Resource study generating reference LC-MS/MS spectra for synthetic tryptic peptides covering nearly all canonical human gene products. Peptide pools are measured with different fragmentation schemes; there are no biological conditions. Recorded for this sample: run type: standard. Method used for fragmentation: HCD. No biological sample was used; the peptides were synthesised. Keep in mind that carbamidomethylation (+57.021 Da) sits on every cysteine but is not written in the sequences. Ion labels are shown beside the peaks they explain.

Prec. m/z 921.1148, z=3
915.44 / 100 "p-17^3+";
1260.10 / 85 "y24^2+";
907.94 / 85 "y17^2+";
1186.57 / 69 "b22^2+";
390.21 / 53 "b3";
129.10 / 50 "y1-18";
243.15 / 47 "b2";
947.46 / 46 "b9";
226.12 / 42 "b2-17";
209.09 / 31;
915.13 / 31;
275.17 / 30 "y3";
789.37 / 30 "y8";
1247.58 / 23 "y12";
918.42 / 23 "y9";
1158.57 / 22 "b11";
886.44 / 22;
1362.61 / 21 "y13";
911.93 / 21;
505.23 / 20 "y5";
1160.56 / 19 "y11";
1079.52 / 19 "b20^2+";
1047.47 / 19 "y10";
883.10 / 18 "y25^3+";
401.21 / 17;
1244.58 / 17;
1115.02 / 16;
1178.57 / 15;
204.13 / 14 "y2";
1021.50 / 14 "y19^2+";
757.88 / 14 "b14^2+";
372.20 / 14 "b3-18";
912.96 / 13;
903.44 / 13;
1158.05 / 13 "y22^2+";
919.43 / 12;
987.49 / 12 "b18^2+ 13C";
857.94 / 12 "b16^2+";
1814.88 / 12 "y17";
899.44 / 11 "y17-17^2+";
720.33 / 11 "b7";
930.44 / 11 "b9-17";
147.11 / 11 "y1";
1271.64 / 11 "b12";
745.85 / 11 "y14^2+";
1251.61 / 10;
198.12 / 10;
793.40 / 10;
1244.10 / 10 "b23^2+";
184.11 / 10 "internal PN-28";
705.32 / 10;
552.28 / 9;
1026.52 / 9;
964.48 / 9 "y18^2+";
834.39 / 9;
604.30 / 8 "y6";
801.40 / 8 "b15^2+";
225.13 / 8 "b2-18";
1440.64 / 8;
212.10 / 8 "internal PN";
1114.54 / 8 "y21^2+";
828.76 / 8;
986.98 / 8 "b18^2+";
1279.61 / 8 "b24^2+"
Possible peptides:
#1 NKFGSADNIPNLKDSLEEGQVDDAGK - 0.99
Modified residues: none
Elemental formula: C116H185N33O45
Order taken from the database: A6-D7, P10-N11, G19-Q20